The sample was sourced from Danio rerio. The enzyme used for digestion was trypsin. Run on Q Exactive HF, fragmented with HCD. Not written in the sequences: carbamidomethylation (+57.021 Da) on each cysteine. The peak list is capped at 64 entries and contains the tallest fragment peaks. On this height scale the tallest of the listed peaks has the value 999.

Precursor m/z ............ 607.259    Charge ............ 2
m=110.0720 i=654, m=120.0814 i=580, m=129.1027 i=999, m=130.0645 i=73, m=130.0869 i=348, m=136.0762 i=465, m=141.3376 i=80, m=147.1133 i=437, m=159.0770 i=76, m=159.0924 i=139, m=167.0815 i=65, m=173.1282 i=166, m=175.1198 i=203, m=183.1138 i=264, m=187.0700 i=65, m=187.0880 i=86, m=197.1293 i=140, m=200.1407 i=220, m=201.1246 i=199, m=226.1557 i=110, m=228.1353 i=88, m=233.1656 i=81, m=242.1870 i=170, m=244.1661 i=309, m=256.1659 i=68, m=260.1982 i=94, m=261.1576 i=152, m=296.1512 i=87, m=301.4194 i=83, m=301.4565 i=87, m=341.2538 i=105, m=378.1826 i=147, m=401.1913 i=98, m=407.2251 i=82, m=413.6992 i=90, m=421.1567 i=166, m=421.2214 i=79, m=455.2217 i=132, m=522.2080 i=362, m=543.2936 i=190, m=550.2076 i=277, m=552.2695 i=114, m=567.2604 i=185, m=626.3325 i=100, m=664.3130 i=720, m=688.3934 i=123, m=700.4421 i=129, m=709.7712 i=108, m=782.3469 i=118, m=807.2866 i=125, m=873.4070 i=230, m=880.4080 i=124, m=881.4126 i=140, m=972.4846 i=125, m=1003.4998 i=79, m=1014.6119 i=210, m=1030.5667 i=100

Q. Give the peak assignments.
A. y1 +K = 147.11, y2 +P = 244.17, y3 +Y = 407.23, y4 +C = 567.26, y5 +P = 664.31, y6^2+ +H = 401.19, b4 = 550.21, b6 +PC = 807.29, y1-18 = 129.10, y1-17 = 130.09, y2-18 = 226.16, a4 = 522.21, int(PCY) = 421.16, imm(H) = 110.07, imm(Y) = 136.08, imm(W) = 159.09

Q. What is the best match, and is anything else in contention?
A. [Gln->pyro-Glu]-QDWHPCYPK
Confidence: 99%

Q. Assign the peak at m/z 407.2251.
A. m/z: 407.2251 | Ion: y3 | Description: the last 3 residues (YPK), charge 1+

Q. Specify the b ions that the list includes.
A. b4 and b6.

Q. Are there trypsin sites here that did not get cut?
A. Zero.

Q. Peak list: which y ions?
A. y1, y2, y3, y4, y5 and y6.